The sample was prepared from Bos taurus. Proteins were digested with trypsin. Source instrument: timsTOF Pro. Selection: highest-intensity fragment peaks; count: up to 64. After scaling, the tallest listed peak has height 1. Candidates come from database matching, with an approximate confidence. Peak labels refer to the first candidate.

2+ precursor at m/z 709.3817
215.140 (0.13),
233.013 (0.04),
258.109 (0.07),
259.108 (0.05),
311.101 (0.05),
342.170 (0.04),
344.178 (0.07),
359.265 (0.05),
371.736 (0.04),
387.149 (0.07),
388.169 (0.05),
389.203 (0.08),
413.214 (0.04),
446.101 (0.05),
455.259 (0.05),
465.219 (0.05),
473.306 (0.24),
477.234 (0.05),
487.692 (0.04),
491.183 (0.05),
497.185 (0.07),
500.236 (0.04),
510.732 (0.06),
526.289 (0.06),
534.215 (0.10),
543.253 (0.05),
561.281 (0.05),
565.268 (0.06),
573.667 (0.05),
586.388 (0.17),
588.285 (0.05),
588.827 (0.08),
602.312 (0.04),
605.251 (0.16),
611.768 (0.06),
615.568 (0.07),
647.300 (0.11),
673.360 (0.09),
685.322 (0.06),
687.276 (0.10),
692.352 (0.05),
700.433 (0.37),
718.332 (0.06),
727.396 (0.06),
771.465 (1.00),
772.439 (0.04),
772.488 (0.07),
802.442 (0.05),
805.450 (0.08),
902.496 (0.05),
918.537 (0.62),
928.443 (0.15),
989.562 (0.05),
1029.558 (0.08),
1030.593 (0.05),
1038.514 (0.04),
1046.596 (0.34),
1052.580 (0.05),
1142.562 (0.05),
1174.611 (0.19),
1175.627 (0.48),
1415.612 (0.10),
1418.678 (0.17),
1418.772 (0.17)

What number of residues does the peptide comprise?
12 residues long.

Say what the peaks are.
a2	215.140
internal EQ	258.109
a3	344.178
y3	359.265
internal EEQ	387.149
internal ANLN	413.214
internal NLNI	455.259
y4	473.306
b4	500.236
internal EEQF	534.215
y5	586.388
b5	647.300
y6	700.433
b6	718.332
y7	771.465
y8	918.537
b8-17	928.443
y9-17	1029.558
y9	1046.596
y10	1175.627

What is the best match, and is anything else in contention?
IEEQFANLNIVK [99%]

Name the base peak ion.
mz=771.465; ion=y7; description=the last 7 residues (ANLNIVK), charge 1+

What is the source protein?
WD repeat-containing protein 89 (WDR89, Q3ZBK1), residues 4 to 15.

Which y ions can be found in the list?
y3, y4, y5, y6, y7, y8, y9 and y10.